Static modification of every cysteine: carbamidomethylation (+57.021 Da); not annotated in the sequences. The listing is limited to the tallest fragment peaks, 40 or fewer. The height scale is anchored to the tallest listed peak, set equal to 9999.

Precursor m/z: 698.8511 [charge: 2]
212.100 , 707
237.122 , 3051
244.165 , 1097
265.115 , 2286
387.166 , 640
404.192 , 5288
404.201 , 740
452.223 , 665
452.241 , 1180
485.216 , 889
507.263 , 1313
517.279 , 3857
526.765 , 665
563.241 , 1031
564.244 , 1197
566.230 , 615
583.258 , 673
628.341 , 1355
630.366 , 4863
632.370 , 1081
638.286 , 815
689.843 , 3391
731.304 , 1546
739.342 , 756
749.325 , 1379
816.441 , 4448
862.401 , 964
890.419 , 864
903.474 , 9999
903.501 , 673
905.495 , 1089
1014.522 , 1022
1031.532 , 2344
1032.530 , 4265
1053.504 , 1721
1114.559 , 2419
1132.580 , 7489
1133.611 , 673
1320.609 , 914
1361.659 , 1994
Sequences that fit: {"TYTQSWLLCPK": "99%"}
Modified residues: only the fixed ones
Formula: C64H97N15O18S
Theoretical neutral mass: 1395.6857 Da
Backbone bonds with an ion: 8 of 10
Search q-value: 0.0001
Residues whose order the peaks leave open: T1-Y2, P10-K11
Fragment annotation:
m/z 903.474: y(7)
m/z 1132.580: y(9)
m/z 404.192: y(3)
m/z 630.366: y(5)
m/z 816.441: y(6)
m/z 517.279: y(4)
m/z 689.843: parent-H2O++
m/z 237.122: a(2)
m/z 1114.559: y(9)-H2O
m/z 1031.532: y(8)
m/z 265.115: b(2)
m/z 749.325: b(6)-H2O
m/z 507.263: y(8)-H2O++
m/z 452.241: y(7)++
m/z 244.165: y(2)
m/z 563.241: b(5)-H2O
m/z 862.401: b(7)-H2O
m/z 387.166: y(3)-NH3

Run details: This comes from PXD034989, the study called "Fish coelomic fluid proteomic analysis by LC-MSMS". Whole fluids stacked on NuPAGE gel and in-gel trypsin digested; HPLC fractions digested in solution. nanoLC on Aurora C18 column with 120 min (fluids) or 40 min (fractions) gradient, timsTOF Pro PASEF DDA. Protease used: trypsin. Acquisition instrument: timsTOF Pro.